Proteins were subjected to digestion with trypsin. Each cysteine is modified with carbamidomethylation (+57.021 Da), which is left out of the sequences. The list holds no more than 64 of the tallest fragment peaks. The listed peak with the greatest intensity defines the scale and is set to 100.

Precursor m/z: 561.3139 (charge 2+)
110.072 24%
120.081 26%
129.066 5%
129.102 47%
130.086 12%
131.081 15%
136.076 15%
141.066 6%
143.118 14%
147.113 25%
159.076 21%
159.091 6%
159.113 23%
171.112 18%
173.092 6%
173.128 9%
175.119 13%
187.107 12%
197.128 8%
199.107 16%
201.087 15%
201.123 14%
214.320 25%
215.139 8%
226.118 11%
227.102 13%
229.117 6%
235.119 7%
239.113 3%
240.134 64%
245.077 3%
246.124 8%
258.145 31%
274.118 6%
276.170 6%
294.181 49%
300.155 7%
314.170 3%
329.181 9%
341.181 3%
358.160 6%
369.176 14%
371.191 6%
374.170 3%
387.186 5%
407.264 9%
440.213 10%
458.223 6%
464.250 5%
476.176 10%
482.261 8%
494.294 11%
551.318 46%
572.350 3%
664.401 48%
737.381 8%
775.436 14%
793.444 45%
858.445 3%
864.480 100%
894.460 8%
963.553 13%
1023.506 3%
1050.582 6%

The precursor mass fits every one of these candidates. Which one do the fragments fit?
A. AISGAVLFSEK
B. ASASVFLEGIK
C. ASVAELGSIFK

Best fit: C

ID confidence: high, 99%
Peak labels: 147.113 [y1], 294.181 [y2], 407.264 [y3], 494.294 [y4], 551.318 [y5], 664.401 [y6], 793.444 [y7], 864.480 [y8], 963.553 [y9], 1050.582 [y10], 159.076 [b2], 258.145 [b3], 329.181 [b4], 458.223 [b5], 129.102 [y1-H2O], 130.086 [y1-NH3], 276.170 [y2-H2O], 775.436 [y7-H2O], 141.066 [b2-H2O], 240.134 [b3-H2O], 440.213 [b5-H2O], 131.081 [a2], 143.118 [internal VA-CO], 159.113 [internal SV-CO], 171.112 [internal VA], 173.092 [internal AE-CO], 173.128 [internal SI-CO], 187.107 [internal SV], 201.087 [internal AE], 201.123 [internal SI], 300.155 [internal VAE], 314.170 [internal AEL], 371.191 [internal AELG], 387.186 [internal SVAE], 120.081 [F immonium]